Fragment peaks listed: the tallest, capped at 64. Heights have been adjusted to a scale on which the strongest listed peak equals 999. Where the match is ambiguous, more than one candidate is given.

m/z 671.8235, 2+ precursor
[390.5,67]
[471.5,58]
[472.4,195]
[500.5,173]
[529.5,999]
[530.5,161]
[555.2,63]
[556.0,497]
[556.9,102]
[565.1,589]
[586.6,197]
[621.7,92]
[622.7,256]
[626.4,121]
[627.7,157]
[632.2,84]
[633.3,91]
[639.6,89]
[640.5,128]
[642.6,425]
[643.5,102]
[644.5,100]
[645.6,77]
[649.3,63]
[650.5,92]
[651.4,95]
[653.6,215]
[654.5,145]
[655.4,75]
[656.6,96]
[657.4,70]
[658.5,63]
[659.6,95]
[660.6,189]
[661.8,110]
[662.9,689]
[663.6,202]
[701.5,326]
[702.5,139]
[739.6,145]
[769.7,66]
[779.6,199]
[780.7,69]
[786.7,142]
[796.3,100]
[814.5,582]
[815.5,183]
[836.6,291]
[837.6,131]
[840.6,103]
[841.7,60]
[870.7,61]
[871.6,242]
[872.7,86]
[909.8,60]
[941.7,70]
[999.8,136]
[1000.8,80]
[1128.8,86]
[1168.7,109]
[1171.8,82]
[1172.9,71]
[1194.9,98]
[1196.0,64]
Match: VDEYGHIGPAER (confidence 0.99)
Formula: C58H87N17O20
Mass error: +0.8 ppm
Explained intensity: 63%
Backbone bonds with an ion: 9 of 11
Organism: Selaginella moellendorffii
Identified fragments:
y4	472.4
y5	529.5
y6	642.6
y7	779.6
y7++	390.5
y8	836.6
y9	999.8
y9++	500.5
y10	1128.8
y10++	565.1
y11++	622.7
b6	701.5
b7	814.5
b8	871.6
b11	1168.7
y10-H2O++	556.0
precursor-H2O++	662.9
y5 M+1	530.5
y6 M+1	643.5
b6 M+1	702.5
y7 M+1	780.7
b7 M+1	815.5
y8 M+1	837.6
b8 M+1	872.7
y9 M+1	1000.8

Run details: The sample material stems from Selaginella moellendorffii. Enzymatic digestion was performed using trypsin. Source instrument: Orbitrap Fusion Lumos. The fragment scans are low resolution (about ±0.5 m/z).